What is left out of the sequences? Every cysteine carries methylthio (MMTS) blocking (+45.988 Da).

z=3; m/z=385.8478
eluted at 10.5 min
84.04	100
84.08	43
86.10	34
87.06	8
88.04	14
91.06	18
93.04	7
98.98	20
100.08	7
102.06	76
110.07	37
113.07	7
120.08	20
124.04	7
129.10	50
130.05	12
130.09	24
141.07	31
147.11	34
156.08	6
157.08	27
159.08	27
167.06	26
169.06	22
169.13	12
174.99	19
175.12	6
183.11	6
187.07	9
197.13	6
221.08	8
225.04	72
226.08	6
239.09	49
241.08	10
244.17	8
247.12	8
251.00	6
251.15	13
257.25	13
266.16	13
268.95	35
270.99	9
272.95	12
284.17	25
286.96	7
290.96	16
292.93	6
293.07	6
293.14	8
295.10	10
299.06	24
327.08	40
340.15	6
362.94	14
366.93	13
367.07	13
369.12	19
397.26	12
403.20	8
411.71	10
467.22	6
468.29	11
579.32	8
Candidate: EGEENEALHK
How sure: 0.99
Mods: none; Molecular formula: C47H74N14O20; Monoisotopic mass: 1154.5204 Da; Error: +1.0 ppm; Matched intensity: 44%; Bonds covered: 5 of 9; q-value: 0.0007; From protein: Ubiquitin carboxyl-terminal hydrolase 48 (USP48, Q86UV5); Protein positions: 701-710; Precursor neutral mass: 1154.522 Da
Marked peaks: imm(E-18) = 84.04 | a1 = 102.06 | y1-18 = 129.10 | imm(K-17) = 84.08 | imm(H) = 110.07 | y1 = 147.11 | imm(L/I) = 86.10 | a2 = 159.08 | y2 = 284.17 | y1-17 = 130.09 | b2-18 = 169.06 | y2-18 = 266.16 | y3 = 397.26 | y4 = 468.29 | y7-18^2+ = 411.71 | b2 = 187.07 | y5-18 = 579.32 | imm(N) = 87.06

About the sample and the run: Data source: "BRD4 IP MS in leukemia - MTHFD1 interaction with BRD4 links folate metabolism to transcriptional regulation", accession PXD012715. The sample was obtained from Homo sapiens. The sample: material: nuclear extract of leukemia cells; extract: BRD4 immunopurification, on-bead digest. The proteins had been digested by trypsin. Acquired on Q Exactive with HCD.